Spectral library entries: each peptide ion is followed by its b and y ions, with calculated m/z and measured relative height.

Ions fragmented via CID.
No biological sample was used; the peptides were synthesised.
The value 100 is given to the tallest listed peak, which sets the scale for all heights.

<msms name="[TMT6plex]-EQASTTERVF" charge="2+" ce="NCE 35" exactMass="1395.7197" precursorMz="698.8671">
<mz>265.155 359.213 376.701 421.256 487.271 519.764 550.298 558.308 566.793 616.328 645.341 651.346 746.388 752.394 839.426 847.436 910.463 976.478 1038.521</mz>
<intensity>2 25 2 25 21 1 5 31 100 52 20 6 17 6 14 15 19 33 25</intensity>
<label>"y2" "b1" "y6^2" "y3" "b2" "y9^2" "y4" "b3" "b8^2" "b9^2" "b4" "y5" "b5" "y6" "y7" "b6" "y8" "b7" "y9"</label>
</msms>

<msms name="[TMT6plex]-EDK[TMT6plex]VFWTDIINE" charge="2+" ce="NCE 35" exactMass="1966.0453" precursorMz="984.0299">
<mz>474.240 632.361 682.884 740.398 796.940 831.498 853.482 890.425 910.503 930.566 1077.635 1263.714 1364.761 1479.788 1493.820 1592.872 1705.957</mz>
<intensity>7 5 4 100 57 3 27 1 33 6 5 3 1 2 4 2 1</intensity>
<label>"b2" "b6^2" "b7^2" "b8^2" "b9^2" "b3" "b10^2" "y7" "b11^2" "b4" "b5" "b6" "b7" "b8" "y10" "b9" "b10"</label>
</msms>

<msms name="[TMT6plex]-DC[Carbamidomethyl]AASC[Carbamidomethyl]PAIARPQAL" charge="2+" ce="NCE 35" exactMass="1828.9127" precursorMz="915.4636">
<mz>331.198 345.197 428.250 505.228 548.800 576.265 584.352 647.302 655.389 701.842 734.334 743.369 750.368 768.473 814.398 839.510 849.916 894.365 936.562 991.417 1062.455 1096.593 1175.539 1183.625 1246.576 1254.662 1325.699 1402.677 1485.730</mz>
<intensity>1 37 16 26 3 34 12 43 37 80 34 7 4 15 23 8 54 100 87 1 28 35 40 65 21 47 27 11 46</intensity>
<label>"y3" "b1" "y4" "b2" "y10^2" "b3" "y5" "b4" "y6" "b11^2" "b5" "y14^2" "b12^2" "y7" "b13^2" "y8" "b14^2" "b6" "y9" "b7" "b8" "y10" "b9" "y11" "b10" "y12" "y13" "b11" "y14"</label>
</msms>

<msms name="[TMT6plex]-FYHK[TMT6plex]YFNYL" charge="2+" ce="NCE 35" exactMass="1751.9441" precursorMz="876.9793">
<mz>377.239 517.813 540.302 599.345 607.332 672.879 677.361 688.864 729.900 811.432 1034.619 1076.598 1197.682 1213.657 1344.750 1376.720</mz>
<intensity>11 20 12 26 1 33 11 2 100 78 4 15 3 16 2 12</intensity>
<label>"b1" "b4^2" "b2" "b5^2" "y7^2" "b6^2" "b3" "y8^2" "b7^2" "b8^2" "b4" "y6" "b5" "y7" "b6" "y8"</label>
</msms>

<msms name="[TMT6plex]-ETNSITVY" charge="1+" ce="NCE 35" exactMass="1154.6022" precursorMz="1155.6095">
<mz>359.213 460.260 574.303 661.335 774.419 875.467 974.536</mz>
<intensity>4 3 9 27 49 60 100</intensity>
<label>"b1" "b2" "b3" "b4" "b5" "b6" "b7"</label>
</msms>

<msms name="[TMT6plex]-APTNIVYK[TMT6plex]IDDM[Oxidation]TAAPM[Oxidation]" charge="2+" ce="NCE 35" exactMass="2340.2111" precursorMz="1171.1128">
<mz>613.351 726.435 729.958 787.471 825.503 844.985 918.503 969.026 972.486 988.567 1004.545 1021.013 1040.063 1088.590 1345.824 1353.659 1458.908 1516.723 1573.935 1688.962</mz>
<intensity>1 2 1 14 3 20 3 2 8 2 24 1 100 3 2 1 2 1 6 3</intensity>
<label>"b4" "b5" "b9^2" "b10^2" "b6" "b11^2" "b12^2" "b13^2" "y15^2" "b7" "b14^2" "y16^2" "b15^2" "b16^2" "b8" "y10" "b9" "y11" "b10" "b11"</label>
</msms>

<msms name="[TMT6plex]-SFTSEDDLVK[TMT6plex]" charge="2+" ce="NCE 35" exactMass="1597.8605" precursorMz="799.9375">
<mz>317.202 376.276 464.271 474.266 475.344 565.318 588.428 652.350 703.455 781.393 818.482 896.420 947.525 1011.447 1034.557 1124.531 1135.604 1223.599 1282.673</mz>
<intensity>11 46 11 1 14 13 85 7 55 21 13 63 8 100 20 26 17 34 14</intensity>
<label>"b1" "y1" "b2" "y6^2" "y2" "b3" "y3" "b4" "y4" "b5" "y5" "b6" "y6" "b7" "y7" "b8" "y8" "b9" "y9"</label>
</msms>

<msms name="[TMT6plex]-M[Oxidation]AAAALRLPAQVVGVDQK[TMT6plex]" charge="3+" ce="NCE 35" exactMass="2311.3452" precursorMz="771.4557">
<mz>359.718 376.276 377.206 437.763 448.243 465.773 487.298 504.334 519.280 522.315 570.842 586.845 590.317 606.360 619.361 635.372 661.354 670.390 691.914 718.430 719.924 774.438 775.451 797.969 826.506 847.503 862.025 874.520 897.544 905.016 930.539 933.062 968.581 969.046 973.588 1043.623 1101.646 1172.684 1269.736 1339.772 1382.820</mz>
<intensity>1 11 5 2 4 7 13 100 5 4 2 2 4 3 14 3 6 11 4 17 23 2 10 11 6 12 5 27 27 76 2 10 30 10 6 4 2 2 7 1 4</intensity>
<label>"y4^2" "y1" "b1" "y6^2" "b2" "b7^2" "y7^2" "y2" "b3" "b8^2" "b9^2" "y9^2" "b4" "b10^2" "y3" "y10^2" "b5" "b11^2" "y11^2" "y4" "b12^2" "b6" "y5" "b14^2" "y13^2" "b15^2" "y14^2" "y6" "y15^2" "b16^2" "b7" "y16^2" "y17^2" "b17^2" "y7" "b8" "y8" "y9" "y10" "b11" "y11"</label>
</msms>

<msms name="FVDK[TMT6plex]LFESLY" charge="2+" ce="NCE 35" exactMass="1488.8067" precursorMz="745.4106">
<mz>295.165 362.171 382.197 416.760 490.294 511.240 554.816 564.829 598.332 622.342 654.874 658.308 671.876 719.429 771.392 832.513 979.581 1108.624 1128.650 1195.656 1243.677 1308.740</mz>
<intensity>4 2 5 1 3 5 11 1 27 2 100 6 2 9 1 14 18 24 2 8 2 1</intensity>
<label>"y2" "b3" "y3" "b5^2" "b6^2" "y4" "b7^2" "y7^2" "b8^2" "y8^2" "b9^2" "y5" "y9^2" "b4" "y6" "b5" "b6" "b7" "y7" "b8" "y8" "b9"</label>
</msms>